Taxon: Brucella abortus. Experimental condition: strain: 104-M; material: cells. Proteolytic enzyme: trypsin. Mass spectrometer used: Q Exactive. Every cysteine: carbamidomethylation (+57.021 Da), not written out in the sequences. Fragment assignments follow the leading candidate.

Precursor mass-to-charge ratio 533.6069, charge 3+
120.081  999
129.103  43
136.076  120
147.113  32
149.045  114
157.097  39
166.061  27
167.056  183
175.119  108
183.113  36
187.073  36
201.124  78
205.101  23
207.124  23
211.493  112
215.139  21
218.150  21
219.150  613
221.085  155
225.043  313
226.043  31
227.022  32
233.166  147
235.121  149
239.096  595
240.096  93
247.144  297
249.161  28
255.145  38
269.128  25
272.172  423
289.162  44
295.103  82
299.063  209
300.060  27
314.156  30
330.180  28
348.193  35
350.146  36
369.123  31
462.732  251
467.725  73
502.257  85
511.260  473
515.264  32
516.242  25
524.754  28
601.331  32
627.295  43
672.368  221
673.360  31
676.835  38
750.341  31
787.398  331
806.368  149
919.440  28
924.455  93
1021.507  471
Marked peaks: y1 +R at 175.119 | y2 +P at 272.172 | y5 +VTE at 601.331 | y6 +A at 672.368 | y7 +D at 787.398 | y8 +H at 924.455 | y8 2+ at 462.732 | y9 +P at 1021.507 | y9 2+ at 511.260 | y12 2+ +VTM at 676.835 | b2 +VF at 247.144 | y2-NH3 at 255.145 | a2 at 219.150 | int(VT-H2O) at 183.113 | int(DA) at 187.073 | int(VT) at 201.124 | int(PH-CO) at 207.124 | int(PH) at 235.121 | int(FVT-H2O) at 330.180 | int(FVT) at 348.193 | int(PHD) at 350.146 | F immonium at 120.081
Leading candidate: VFVTMPHDAVTEPR (0.99)
Mods: none | Molecular formula: C71H111N19O21S | Explained intensity: 61% | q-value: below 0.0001 | Residues the ladder does not order: V1-F2, V3-M5, V10-E12